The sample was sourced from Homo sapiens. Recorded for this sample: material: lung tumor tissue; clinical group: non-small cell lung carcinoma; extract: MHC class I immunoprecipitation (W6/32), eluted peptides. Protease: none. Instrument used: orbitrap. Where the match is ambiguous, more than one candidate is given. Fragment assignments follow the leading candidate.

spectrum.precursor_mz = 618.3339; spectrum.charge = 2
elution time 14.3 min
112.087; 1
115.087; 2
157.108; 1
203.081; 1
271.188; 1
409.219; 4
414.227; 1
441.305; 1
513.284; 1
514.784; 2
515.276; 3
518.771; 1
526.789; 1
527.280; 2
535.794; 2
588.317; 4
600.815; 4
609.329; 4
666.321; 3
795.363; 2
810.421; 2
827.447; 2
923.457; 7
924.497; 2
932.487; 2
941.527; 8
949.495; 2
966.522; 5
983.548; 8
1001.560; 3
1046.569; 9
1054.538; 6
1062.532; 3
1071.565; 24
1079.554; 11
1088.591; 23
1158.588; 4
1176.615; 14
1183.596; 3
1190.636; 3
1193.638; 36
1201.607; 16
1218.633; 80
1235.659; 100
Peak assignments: 409.219: y3 | 666.321: y5 | 795.363: y6 | 923.457: y7 | 1079.554: y8 | 441.305: b3 | 827.447: b6 | 414.227: b6++ | 983.548: b7 | 535.794: b8++ | 1062.532: y8-NH3 | 810.421: b6-NH3 | 966.522: b7-NH3 | 526.789: b8-H2O++ | 527.280: b8-NH3++ | 609.329: precursor-H2O++ | 1235.659: precursor | 112.087: R-NH3 immonium
Suggested sequence: RRKEQERSF 90%
Modified residues: none | Calculated mass: 1234.6531 Da | Mass error: +0.1 ppm | Explained intensity: 39% | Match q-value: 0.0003 | Protein: Nuclear pore glycoprotein p62 (NUP62, P37198) | Protein's organism: Homo sapiens | Measured neutral mass: 1234.653 Da | Order not fixed by the main ion series: Q5-E6